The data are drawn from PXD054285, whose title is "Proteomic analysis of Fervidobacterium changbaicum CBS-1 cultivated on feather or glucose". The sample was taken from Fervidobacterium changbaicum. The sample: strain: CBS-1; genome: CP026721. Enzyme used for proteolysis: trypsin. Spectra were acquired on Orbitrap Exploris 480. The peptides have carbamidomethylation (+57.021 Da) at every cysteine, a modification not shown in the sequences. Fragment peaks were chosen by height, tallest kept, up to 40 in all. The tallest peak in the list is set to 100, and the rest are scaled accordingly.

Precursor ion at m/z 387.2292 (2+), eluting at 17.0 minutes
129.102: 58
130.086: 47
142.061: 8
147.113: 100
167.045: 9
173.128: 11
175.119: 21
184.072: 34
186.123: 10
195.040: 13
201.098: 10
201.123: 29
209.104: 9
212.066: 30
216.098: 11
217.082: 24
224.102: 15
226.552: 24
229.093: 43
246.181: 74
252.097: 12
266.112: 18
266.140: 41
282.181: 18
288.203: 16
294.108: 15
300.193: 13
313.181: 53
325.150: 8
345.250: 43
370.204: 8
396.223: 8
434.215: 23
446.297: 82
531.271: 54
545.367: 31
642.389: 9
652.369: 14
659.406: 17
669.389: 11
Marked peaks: y1-H2O at 129.102, y1-NH3 at 130.086, y1 at 147.113, int(VT-CO) at 173.128, a2 at 201.098, int(VT) at 201.123, b2-NH3 at 212.066, b2 at 229.093, y2 at 246.181, int(VTV-H2O) at 282.181, int(VTV) at 300.193, y3 at 345.250, y4 at 446.297, y5 at 545.367, y6 at 659.406
Candidate: NNVTVVK
Confidence: high, 99%
Elemental formula: C33H60N10O11; Matched intensity: 56%; Cleavages seen: 6 of 6; Protein: Dihydrolipoyl dehydrogenase (lpdA, A0ABX5QR84); Neutral mass: 772.444 Da